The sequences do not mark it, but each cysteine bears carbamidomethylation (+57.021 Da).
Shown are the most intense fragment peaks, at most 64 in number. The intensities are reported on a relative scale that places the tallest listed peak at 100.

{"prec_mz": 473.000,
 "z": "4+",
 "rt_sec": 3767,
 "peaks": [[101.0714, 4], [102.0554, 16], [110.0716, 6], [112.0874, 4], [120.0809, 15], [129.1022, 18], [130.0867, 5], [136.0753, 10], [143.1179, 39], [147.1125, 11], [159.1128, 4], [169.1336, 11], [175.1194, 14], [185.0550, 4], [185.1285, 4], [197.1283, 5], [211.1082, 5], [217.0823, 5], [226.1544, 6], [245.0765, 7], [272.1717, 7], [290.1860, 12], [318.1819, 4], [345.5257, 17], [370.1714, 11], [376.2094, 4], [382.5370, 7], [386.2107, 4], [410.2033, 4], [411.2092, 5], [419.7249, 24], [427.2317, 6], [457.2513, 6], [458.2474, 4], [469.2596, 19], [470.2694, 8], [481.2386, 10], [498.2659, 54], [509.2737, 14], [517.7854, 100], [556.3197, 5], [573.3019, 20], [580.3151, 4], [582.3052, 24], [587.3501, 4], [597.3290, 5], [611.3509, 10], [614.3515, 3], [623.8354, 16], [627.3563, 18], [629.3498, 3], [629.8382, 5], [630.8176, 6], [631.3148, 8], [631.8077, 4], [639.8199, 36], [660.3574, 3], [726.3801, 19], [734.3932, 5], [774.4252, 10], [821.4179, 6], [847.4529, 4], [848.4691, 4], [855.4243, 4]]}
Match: KPSNALDEPVSHWRPR [99%]
PTMs: none; Molecular formula: C83H129N27O24; Calculated mass: 1887.9704 Da; Bond coverage: 12 of 15; Protein match: Lipid scramblase CLPTM1L (Clptm1l, Q8BXA5); Taxon: Mus musculus; Order not fixed by the main ion series: K1-P2, S3-N4, W13-R14
Interpreted peaks: 175.1194: y1; 272.1717: y2; 614.3515: y4; 376.2094: y5++; 419.7249: y6++; 469.2596: y7++; 517.7854: y8++; 345.5257: y8+++; 582.3052: y9++; 639.8199: y10++; 226.1544: b2; 427.2317: b4; 498.2659: b5; 611.3509: b6; 726.3801: b7; 855.4243: b8; 597.3290: y4-NH3; 821.4179: y6-NH3; 411.2092: y6-NH3++; 509.2737: y8-NH3++; 573.3019: y9-H2O++; 630.8176: y10-H2O++; 410.2033: b4-NH3; 481.2386: b5-NH3; 470.2694: a5; 169.1336: internal-PV-CO; 185.1285: internal-AL; 197.1283: internal-PV; 217.0823: internal-DE-CO; 245.0765: internal-DE; 370.1714: internal-PSNA; 102.0554: immonium E; 110.0716: immonium H; 112.0874: immonium R-NH3; 631.3148: y10-H2O++ M+1

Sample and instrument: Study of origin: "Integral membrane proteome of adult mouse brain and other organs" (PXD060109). Sample origin: Mus musculus. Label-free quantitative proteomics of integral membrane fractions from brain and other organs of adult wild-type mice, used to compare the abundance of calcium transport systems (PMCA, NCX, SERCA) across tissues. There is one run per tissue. The sample: genotype: wild type; material: bladder; extract: integral membrane fraction (carbonate-extracted); time: adult. Proteins were cut into peptides with trypsin.